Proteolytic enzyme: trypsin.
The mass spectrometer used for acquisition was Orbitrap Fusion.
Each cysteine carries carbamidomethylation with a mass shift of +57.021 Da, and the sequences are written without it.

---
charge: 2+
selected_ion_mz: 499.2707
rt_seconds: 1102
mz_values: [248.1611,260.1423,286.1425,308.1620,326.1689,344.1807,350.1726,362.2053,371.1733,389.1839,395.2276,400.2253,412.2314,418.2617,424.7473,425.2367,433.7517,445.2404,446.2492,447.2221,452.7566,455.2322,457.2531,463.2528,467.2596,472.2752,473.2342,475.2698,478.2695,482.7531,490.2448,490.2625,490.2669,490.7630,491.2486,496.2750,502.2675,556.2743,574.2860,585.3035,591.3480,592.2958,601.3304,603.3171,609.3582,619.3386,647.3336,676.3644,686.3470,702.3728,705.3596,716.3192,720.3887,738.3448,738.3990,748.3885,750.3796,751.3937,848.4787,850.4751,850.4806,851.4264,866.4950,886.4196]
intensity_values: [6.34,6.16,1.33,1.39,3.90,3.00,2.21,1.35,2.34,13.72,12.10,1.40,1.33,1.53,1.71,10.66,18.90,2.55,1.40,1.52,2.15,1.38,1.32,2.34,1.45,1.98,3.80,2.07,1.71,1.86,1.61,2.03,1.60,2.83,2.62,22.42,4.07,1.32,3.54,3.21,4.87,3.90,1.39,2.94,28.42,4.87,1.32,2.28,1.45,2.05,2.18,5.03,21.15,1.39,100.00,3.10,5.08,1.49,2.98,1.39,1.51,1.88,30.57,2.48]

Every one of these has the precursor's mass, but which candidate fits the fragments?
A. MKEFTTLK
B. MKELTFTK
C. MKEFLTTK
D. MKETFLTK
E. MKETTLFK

Option B.

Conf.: very high, 99%
Peak annotations:
248.1611: y2
260.1423: b2
326.1689: internal ELT-H2O
344.1807: internal ELT
350.1726: internal TFT
362.2053: internal LTF
371.1733: b3-H2O
389.1839: b3
395.2276: y3
424.7473: y7-H2O^2
425.2367: y7-NH3^2
433.7517: y7^2
463.2528: internal LTFT
472.2752: internal KELT
478.2695: y4-H2O
490.2669: prec-H2O^2
490.7630: prec-NH3^2
491.2486: internal ELTF
496.2750: y4
502.2675: b4
585.3035: b5-H2O
591.3480: y5-H2O
603.3171: b5
609.3582: y5
720.3887: y6-H2O
738.3990: y6
750.3796: b6
848.4787: y7-H2O
851.4264: b7
866.4950: y7